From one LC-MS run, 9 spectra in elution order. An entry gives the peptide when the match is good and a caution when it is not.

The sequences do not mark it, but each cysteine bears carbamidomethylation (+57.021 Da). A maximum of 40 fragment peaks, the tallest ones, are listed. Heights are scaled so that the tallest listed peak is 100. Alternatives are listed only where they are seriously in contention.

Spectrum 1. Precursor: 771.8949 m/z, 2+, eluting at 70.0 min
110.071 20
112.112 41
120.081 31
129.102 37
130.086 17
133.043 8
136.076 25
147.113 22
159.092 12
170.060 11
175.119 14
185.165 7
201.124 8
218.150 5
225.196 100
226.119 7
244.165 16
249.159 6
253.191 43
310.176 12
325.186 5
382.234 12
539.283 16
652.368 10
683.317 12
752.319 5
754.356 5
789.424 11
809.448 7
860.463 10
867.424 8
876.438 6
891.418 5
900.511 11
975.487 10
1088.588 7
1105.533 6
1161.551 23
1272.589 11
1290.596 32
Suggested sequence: [Delta:H(2)C(2)]-LLEGEDAHLTQYK (probable, 85%); anything else (outside chance, 15%)
Peak annotations:
imm. H	110.071
a1	112.112
y1-H2O	129.102
y1-NH3	130.086
imm. Y	136.076
y1	147.113
a2	225.196
b2	253.191
y2	310.176
b3	382.234
y4	539.283
y5	652.368
b6	683.317
b7	754.356
y6	789.424
y7	860.463
b8	891.418
y8	975.487
y10	1161.551
y11-H2O	1272.589
y11	1290.596

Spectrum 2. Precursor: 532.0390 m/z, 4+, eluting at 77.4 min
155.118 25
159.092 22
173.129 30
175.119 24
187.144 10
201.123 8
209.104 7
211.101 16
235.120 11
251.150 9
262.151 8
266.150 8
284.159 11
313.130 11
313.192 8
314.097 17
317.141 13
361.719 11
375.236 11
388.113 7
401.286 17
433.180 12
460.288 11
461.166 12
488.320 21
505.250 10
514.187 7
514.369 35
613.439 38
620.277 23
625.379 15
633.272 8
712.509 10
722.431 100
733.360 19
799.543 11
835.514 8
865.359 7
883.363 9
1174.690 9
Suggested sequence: [Acetyl]-LQQVLHAGSGPCLPHLLSR (outside chance, 35%); anything else (favoured, 65%)
Peak annotations:
y1	175.119
y2	262.151
b2-H2O	266.150
b2	284.159
y5(2+)	313.192
y6(2+)	361.719
y3	375.236
y4	488.320
y5	625.379
y6	722.431
y7	835.514

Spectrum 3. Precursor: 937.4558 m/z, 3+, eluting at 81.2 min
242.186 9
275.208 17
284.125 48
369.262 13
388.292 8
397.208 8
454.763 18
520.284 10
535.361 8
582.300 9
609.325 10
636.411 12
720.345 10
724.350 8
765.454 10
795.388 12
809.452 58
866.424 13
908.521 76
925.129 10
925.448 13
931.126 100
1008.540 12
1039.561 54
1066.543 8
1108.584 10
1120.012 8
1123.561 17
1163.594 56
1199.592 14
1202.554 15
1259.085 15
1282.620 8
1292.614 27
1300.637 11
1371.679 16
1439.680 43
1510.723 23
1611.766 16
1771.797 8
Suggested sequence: no reliable match

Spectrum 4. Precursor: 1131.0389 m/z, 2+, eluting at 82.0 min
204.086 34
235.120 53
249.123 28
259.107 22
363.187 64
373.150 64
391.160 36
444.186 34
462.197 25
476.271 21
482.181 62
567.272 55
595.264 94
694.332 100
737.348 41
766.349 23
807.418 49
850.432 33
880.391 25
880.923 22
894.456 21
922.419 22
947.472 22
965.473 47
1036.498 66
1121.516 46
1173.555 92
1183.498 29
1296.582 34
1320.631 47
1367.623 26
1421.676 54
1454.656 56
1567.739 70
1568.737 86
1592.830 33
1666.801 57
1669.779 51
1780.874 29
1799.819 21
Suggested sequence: CSPHLVLSALTSDNHGATYAF (secure, 99%)
Peak annotations:
int. PH	235.120
b4	482.181
a5	567.272
b5	595.264
b6	694.332
y7	766.349
b7	807.418
y8	880.391
b17(2+)	880.923
b8	894.456
b9-H2O	947.472
y11	1183.498
y12	1296.582
y13	1367.623
y14	1454.656
y15	1567.739
y15 isotope	1568.737
y16	1666.801

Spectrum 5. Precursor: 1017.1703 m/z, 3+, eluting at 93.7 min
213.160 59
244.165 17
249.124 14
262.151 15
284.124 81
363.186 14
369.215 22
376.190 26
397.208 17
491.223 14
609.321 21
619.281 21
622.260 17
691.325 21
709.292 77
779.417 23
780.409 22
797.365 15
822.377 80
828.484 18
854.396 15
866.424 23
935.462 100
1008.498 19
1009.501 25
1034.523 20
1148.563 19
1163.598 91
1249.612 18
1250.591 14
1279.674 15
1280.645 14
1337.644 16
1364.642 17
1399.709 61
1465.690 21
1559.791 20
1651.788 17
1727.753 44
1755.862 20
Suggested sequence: VLYDAEISQIHQSVTDTNVILSMDNSR via the M+1 peak (probable, 85%); anything else (outside chance, 15%)
Peak annotations:
b2	213.160
y2	262.151
y3	376.190
y4	491.223
y5	622.260
b6	691.325
y6	709.292
y7	822.377
y8	935.462
y9	1034.523
y10	1148.563
y11	1249.612
y12	1364.642
y13	1465.690
y15	1651.788

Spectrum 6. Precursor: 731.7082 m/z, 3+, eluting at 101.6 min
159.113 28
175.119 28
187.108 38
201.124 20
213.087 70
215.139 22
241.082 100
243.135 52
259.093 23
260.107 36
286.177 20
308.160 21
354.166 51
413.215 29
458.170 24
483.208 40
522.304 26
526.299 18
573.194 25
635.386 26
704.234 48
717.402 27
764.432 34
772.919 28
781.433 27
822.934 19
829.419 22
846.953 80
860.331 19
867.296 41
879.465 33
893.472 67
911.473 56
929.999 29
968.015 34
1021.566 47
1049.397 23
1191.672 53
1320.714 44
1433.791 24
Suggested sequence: EISELQSQ[Deamidated]QKQEIEALYR (outside chance, 15%); EISELQSQQ[Deamidated]KQEIEALYR (outside chance, 15%); EISELQSQQKQEIEALYR via the M+1 peak (outside chance, 15%); EISELQ[Deamidated]SQQKQEIEALYR (outside chance, 15%); anything else (uncertain, 40%)
The 1 Da shift has two readings: isotope or deamidation.
Peak annotations for the first candidate:
y1	175.119
a2	215.139
b2	243.135
y4	522.304
y6	764.432
y7	893.472

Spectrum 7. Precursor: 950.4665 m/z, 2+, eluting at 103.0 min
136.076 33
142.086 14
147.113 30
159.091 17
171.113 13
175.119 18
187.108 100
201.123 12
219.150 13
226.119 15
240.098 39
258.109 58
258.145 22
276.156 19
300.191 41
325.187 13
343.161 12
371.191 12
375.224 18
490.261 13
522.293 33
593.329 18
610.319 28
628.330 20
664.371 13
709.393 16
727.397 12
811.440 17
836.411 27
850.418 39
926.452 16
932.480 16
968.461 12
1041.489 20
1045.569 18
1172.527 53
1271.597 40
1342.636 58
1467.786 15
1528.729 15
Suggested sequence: EQLK[Carbamyl]AVM[Oxidation]DDFAAFVEK (probable, 85%); anything else (outside chance, 15%)
Peak annotations:
y1	147.113
b2-H2O	240.098
b2	258.109
y2-H2O	258.145
y2	276.156
b3	371.191
y3	375.224
y4	522.293
y5	593.329
y6	664.371
y7	811.440
y9	1041.489

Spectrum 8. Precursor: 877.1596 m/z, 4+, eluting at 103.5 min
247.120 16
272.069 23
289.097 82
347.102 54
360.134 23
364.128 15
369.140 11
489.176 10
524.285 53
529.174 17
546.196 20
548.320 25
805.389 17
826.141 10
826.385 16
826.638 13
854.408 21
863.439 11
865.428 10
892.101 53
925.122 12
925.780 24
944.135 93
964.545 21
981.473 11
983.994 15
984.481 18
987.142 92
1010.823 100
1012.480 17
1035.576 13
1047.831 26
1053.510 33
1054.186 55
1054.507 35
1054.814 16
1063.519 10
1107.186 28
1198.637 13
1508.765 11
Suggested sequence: unknown

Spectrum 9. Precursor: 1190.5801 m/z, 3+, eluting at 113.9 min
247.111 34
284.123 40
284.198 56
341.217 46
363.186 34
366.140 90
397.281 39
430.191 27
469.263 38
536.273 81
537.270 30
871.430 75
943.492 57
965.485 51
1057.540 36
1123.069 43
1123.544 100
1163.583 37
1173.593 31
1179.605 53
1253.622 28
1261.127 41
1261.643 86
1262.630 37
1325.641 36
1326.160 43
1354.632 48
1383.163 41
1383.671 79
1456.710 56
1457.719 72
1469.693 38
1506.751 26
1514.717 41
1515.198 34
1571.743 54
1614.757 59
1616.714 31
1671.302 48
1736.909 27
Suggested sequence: no confident match

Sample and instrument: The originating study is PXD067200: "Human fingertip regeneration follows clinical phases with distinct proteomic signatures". The analysed material came from Homo sapiens. Experimental condition: material: wound fluid; clinical group: fingertip amputation wound; treatment: silicone finger cap. The digesting enzyme was trypsin. Acquired on Q Exactive HF.